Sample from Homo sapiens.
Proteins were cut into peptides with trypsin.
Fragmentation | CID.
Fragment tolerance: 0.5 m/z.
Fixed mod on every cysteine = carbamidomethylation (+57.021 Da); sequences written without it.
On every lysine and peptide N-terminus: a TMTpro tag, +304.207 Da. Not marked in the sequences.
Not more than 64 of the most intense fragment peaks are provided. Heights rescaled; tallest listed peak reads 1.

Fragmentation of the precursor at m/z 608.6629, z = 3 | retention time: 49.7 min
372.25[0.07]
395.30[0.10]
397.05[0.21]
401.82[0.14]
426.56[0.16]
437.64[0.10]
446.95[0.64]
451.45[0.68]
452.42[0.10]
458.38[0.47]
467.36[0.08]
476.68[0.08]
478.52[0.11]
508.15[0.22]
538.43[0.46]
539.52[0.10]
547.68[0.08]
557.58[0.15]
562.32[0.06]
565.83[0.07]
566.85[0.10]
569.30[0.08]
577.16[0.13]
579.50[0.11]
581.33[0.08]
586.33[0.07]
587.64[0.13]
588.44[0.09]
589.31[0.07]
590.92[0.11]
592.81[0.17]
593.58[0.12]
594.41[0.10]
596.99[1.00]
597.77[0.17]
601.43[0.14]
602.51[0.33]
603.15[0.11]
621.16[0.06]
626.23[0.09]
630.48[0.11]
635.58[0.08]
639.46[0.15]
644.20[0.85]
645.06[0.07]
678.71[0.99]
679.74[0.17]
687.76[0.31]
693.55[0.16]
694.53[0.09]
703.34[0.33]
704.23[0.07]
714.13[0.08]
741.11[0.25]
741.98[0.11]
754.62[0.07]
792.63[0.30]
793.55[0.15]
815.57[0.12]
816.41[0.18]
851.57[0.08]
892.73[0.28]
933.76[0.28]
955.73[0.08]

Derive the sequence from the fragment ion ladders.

The neutral mass is 1822.967 Da for the 3+ precursor at m/z 608.6629.

y series from the C-terminal end, starting value H2O + H+ (19.018):
y1 451.45: +432.43 = K(+304.21)
y2 538.43: +86.98 = S
y3 639.46: +101.03 = T
y4 754.62: +115.16 = D
From the last y ion to the intact peptide (MH+): 1069.35 = a gap, not read here

Starting from a proton (1.007), the b series reads from the N-terminus:
b ion 562.32: +561.31 = a gap that fits A + W, or C(+57.02) + P, or E + Q, or R + T, after taking off the terminal +304.21 (order open)
b ion 693.55: +131.23 = M
b ion 792.63: +99.08 = V
b ion 955.73: +163.10 = Y

Given the precursor mass, the b ion at 955.73 and the y ion at 754.62 break bonds that are 114.63 apart: D

Reading, N- to C-terminus: <gap 561.31>MVYDDTSK (unresolved stretches are given as masses).

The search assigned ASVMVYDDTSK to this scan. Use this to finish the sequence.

- (+304.21)-ASV: calculated 561.345, observed 561.31
Total: 1822.963 Da calculated, 1822.967 Da from the precursor.

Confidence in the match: 0.99
Assigned peaks: b10-H2O++ = 678.71, b9++ = 644.20, y1+ = 451.45, y2+ = 538.43, b10++ = 687.76, b5+ = 792.63, b5++ = 397.05, b4+ = 693.55, b5+ 13C = 793.55, y3+ = 639.46, b6++ = 478.52, y1+ 13C = 452.42, y2+ 13C = 539.52, b4+ 13C = 694.53, b6+ = 955.73, y5-H2O+ = 851.57, y4+ = 754.62, b3+ = 562.32